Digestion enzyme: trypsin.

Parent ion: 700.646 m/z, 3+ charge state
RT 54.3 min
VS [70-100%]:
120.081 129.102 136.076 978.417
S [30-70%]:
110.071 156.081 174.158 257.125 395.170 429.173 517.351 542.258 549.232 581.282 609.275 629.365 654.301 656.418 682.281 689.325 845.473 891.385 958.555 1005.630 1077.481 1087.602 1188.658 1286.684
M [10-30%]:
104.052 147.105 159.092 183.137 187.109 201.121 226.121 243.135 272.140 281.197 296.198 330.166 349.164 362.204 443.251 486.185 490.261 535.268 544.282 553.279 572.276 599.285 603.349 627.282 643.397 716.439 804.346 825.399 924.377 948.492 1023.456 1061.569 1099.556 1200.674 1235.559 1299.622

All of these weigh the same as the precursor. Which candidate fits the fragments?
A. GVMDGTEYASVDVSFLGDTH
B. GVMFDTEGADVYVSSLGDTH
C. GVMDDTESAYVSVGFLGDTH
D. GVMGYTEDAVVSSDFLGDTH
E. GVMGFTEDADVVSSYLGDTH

D = GVMGYTEDAVVSSDFLGDTH.

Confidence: 99%
Peak assignments:
- 129.102: a2
- 120.081: Imm-F
- 978.417: y9
- 136.076: Imm-Y
- 429.173: y4
- 609.275: b6
- 257.125: y2
- 689.325: y6
- 542.258: y5
- 110.071: Imm-H
- 1077.481: y10
- 891.385: y8
- 924.377: b9
- 804.346: y7
- 104.052: Imm-M
- 1023.456: b10